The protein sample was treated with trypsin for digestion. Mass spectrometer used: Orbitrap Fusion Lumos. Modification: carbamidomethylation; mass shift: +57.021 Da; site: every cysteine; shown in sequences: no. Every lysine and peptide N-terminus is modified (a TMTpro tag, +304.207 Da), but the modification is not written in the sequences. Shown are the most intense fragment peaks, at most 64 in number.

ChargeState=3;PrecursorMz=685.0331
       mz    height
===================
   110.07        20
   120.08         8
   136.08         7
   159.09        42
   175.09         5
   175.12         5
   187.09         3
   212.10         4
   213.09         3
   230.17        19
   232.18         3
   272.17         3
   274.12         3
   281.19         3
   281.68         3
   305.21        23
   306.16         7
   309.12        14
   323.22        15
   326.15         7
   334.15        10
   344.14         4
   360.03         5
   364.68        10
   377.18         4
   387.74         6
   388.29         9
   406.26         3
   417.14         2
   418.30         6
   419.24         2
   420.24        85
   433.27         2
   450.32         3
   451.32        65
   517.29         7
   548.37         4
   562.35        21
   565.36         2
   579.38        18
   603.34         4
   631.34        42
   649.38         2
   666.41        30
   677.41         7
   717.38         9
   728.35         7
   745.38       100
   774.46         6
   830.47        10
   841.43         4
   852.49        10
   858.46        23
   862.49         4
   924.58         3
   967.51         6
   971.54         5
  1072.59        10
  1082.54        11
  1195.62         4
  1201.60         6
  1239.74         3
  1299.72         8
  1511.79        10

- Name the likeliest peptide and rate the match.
  DPNNLLN[+0.9840]DWSQK
Assignment confidence: very strong, 99%

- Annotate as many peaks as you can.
  745.38 is b4+, 420.24 is b1+, 451.32 is y1+, 631.34 is b3+, 159.09 is imm W, 666.41 is y3+, 858.46 is b5+, 305.21 is whole tag, 562.35 is y2-NH3+, 579.38 is y2+, 1082.54 is y6+, 852.49 is y4+, 830.47 is a5+, 717.38 is a4+, 728.35 is b4-NH3+, 517.29 is b2+, 326.15 is internal PNN, 1201.60 is b8+, 967.51 is y5+, 971.54 is b6+, 212.10 is internal PN, 344.14 is internal LN[+0.9840]D, 1195.62 is y7+, 841.43 is b5-NH3+, 603.34 is a3+, 281.68 is y2-NH3++, 274.12 is internal WS, 417.14 is internal N[+0.9840]DW, 649.38 is y3-NH3+

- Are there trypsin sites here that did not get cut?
  None.

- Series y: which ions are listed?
  y1, y2, y3, y4, y5, y6 and y7.